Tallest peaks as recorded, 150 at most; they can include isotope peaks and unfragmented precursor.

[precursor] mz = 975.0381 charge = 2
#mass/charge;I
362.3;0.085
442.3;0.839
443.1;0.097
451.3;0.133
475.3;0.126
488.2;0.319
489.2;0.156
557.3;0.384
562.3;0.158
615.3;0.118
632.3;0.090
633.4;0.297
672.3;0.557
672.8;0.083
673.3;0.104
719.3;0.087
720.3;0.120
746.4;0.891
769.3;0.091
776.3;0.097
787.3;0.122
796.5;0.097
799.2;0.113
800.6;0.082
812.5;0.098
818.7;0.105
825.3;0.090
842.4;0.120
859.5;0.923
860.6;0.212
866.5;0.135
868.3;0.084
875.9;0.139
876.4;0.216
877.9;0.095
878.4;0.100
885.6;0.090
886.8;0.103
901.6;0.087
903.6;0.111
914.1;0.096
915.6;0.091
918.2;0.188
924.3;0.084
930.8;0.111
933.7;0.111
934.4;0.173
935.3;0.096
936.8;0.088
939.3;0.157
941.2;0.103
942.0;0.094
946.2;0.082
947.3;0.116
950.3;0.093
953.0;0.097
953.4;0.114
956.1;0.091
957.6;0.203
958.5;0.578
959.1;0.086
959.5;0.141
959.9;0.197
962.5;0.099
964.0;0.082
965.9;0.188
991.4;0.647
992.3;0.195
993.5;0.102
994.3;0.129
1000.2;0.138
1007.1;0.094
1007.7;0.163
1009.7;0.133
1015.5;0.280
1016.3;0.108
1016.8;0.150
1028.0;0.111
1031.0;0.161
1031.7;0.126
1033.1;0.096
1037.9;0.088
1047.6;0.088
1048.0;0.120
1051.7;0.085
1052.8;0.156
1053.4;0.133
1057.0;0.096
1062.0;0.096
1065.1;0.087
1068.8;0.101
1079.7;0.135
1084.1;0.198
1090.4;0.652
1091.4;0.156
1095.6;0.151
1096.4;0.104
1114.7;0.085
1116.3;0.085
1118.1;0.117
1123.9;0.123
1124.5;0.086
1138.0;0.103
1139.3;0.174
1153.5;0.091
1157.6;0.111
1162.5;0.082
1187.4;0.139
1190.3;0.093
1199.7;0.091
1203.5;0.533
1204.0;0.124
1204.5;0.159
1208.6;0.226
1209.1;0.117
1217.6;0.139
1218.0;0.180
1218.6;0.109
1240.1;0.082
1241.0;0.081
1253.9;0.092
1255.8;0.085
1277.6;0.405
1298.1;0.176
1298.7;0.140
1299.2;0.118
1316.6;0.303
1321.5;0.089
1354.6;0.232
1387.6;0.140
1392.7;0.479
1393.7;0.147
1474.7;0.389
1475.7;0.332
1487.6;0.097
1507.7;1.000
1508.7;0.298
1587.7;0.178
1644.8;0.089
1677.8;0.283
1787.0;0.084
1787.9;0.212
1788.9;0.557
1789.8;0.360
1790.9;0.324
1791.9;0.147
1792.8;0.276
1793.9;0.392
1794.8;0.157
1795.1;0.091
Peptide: [TMTpro]-GISALIVGFDDDGIPR
Reliability: almost certain, 99%
Alternatives: none
PTMs: a TMTpro tag on the N-terminus | Calculated monoisotopic mass: 1948.0590 Da | Bond coverage: 13 of 15 | Neutral mass: 1948.062 Da | Peptide ends: one end was not made by the enzyme
What each peak is:
- y4, 442.3
- y5, 557.3
- y6, 672.3
- y7, 787.3
- y8, 934.4
- y9, 991.4
- y10, 1090.4
- y11, 1203.5
- y12, 1316.6
- y13, 1387.6
- y14, 1474.7
- y15, 1587.7
- b1, 362.3
- b2, 475.3
- b3, 562.3
- b4, 633.4
- b5, 746.4
- b6, 859.5
- b7, 958.5
- b8, 1015.5
- b10, 1277.6
- b11, 1392.7
- b12, 1507.7
- b14, 1677.8
- y7-18, 769.3
- b4-18, 615.3
- precursor-18(2+), 965.9
- y4 M+1, 443.1
- b6 M+1, 860.6
- y8 M+1, 935.3
- y9 M+1, 992.3
- y10 M+1, 1091.4
- b11 M+1, 1393.7
- y14 M+1, 1475.7
- b12 M+1, 1508.7

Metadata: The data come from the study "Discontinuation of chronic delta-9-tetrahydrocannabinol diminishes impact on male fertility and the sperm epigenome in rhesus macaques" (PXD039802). The biological material was derived from Macaca mulatta. Digestion was done with trypsin. Instrument = Orbitrap Fusion. MS2 resolution: low (0.5 m/z tolerance).